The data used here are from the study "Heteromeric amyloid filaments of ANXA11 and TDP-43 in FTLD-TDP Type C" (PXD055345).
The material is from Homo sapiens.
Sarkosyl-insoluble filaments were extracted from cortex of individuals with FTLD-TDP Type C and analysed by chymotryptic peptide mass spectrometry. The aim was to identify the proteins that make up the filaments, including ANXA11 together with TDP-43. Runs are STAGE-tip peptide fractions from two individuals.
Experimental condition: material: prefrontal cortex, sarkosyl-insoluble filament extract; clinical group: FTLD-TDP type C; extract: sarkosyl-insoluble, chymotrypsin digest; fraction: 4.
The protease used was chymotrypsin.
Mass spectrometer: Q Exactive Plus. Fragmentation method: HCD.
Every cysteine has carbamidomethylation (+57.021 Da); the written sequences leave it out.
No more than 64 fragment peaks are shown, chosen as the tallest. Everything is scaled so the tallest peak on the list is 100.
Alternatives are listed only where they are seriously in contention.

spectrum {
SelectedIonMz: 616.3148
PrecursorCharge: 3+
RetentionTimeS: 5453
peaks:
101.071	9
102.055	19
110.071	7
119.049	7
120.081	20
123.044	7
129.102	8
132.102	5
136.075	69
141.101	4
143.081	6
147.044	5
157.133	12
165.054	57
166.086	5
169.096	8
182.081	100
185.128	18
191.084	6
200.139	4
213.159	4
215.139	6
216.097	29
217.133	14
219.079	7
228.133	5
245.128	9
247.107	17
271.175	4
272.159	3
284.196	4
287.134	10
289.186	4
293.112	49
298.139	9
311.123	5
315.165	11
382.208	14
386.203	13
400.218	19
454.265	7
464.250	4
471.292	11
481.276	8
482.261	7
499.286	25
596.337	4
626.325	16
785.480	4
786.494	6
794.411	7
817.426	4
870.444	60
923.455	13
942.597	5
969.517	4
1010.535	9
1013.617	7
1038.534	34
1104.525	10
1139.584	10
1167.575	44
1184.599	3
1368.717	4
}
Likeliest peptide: LASQVPFPSRLGDPAEY
Reliability: 99%
Could also be: none in contention
Modifications: none
Elemental formula: C84H127N21O26
Precursor error: -1.9 ppm
Matched intensity: 51%
Bonds covered: 9 of 16
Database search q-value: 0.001
Protein match: 3-hydroxyacyl-CoA dehydrogenase type-2 (HSD17B10, Q99714)
Location: 217-233
Organism: Homo sapiens
Precursor neutral mass: 1845.923 Da
Fragment assignments:
m/z 182.081: y1
m/z 136.075: immonium Y
m/z 293.112: y2-H2O
m/z 499.286: b5
m/z 120.081: immonium F
m/z 102.055: immonium E
m/z 400.218: b4
m/z 185.128: b2
m/z 626.325: int PSRLGD
m/z 382.208: b4-H2O
m/z 386.203: int ASQV
m/z 157.133: a2
m/z 315.165: int SQV
m/z 471.292: a5
m/z 1104.525: y10
m/z 287.134: int ASQ
m/z 298.139: int PAE
m/z 101.071: immonium Q
m/z 481.276: b5-H2O
m/z 482.261: b5-NH3
m/z 311.123: y2
m/z 1368.717: b13
m/z 596.337: b6
m/z 272.159: b3